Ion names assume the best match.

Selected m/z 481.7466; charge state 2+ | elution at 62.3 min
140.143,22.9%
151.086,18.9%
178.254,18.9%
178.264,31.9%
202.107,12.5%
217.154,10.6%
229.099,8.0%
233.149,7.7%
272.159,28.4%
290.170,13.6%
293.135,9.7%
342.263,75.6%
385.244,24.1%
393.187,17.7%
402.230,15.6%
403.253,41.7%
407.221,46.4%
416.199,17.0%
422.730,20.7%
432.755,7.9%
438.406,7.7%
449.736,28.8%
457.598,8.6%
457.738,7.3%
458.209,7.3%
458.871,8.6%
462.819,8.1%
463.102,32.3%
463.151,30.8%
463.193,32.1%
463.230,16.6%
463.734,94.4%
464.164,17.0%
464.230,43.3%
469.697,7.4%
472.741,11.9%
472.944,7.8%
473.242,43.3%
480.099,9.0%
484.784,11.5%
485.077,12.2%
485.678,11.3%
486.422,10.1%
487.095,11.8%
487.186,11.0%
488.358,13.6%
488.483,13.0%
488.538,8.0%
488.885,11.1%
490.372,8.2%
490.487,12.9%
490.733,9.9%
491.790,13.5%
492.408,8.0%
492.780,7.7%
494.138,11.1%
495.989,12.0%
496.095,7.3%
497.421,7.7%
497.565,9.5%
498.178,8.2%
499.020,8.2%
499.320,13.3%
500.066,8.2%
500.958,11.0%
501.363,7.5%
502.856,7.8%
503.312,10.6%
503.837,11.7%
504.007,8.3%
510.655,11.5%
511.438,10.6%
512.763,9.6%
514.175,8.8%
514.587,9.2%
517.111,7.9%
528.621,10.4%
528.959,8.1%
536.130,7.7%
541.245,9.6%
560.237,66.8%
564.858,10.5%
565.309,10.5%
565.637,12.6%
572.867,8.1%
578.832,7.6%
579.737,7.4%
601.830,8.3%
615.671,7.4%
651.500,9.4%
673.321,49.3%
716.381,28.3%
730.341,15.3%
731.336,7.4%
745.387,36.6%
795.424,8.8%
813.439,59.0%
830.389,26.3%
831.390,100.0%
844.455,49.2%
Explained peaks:
- b2, 229.099
- y2, 233.149
- y3-H2O, 272.159
- y3, 290.170
- y4-H2O, 385.244
- y4, 403.253
- prec-H2O^2+, 472.741
- b5, 560.237
- b6, 673.321
- y7-H2O, 716.381
- b7, 730.341
- y8-H2O, 813.439
- b8, 831.390
Assignment: MPTTELGTL
Chance of being right: 0.98
Mods: none; Elemental formula: C41H71N9O15S; Calculated mass: 961.4790 Da; Precursor mass error: -0.4 ppm; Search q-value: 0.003; Taxon: Homo sapiens

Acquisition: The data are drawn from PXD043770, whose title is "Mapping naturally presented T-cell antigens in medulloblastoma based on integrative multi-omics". The sample comes from Homo sapiens. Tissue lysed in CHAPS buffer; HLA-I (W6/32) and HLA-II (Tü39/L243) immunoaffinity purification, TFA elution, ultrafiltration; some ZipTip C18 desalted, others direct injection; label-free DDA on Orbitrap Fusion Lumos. The sample: material: brain tumor tissue; clinical group: medulloblastoma; extract: HLA class I immunoprecipitation (W6/32). Measurement was carried out with no protease digestion. Instrument = Orbitrap Fusion Lumos; fragmentation = CID.